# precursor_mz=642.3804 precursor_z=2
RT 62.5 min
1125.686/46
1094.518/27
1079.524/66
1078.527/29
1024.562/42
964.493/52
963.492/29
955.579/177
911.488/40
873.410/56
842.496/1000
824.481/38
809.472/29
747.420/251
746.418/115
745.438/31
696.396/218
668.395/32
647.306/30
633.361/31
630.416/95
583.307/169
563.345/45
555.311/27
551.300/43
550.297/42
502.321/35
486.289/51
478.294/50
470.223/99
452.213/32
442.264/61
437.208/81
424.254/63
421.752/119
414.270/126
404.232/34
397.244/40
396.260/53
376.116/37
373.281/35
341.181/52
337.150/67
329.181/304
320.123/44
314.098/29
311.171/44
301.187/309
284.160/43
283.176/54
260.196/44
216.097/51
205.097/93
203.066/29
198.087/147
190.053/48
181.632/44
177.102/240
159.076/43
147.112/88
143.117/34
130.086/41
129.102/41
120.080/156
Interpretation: GTGLIPDKEILK
Certainty: 99%
Next best: none
Formula: C58H102N14O18 | Calculated mass: 1282.7497 Da | Precursor error: -2.7 ppm | Residues whose order the peaks leave open: G1-T2
Assignments:
147.11  y1+ +K
260.20  y2+ +L
373.28  y3+ +I
502.32  y4+ +E
630.42  y5+ +K
745.44  y6+ +D
842.50  y7+ +P
421.75  y7++
955.58  y8+ +I
478.29  y8++
1125.69  y10+ +GL
563.35  y10++
159.08  b2+ +GT
216.10  b3+ +G
329.18  b4+ +L
442.26  b5+ +I
911.49  b9+
1024.56  b10+ +I
129.10  y1-H2O+
130.09  y1-NH3+
824.48  y7-H2O+
198.09  b3-H2O+
311.17  b4-H2O+
424.25  b5-H2O+
301.19  a4+
414.27  a5+
341.18  PDK internal
470.22  PDKE internal
583.31  PDKEI internal

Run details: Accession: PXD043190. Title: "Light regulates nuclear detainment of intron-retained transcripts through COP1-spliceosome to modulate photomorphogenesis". The material is from Arabidopsis thaliana. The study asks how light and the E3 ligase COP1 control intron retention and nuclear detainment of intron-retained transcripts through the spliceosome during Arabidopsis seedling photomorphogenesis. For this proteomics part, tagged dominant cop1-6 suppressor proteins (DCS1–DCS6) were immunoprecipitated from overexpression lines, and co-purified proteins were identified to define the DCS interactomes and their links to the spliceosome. Digested with trypsin. Acquisition details: instrument Orbitrap Fusion, fragmentation HCD.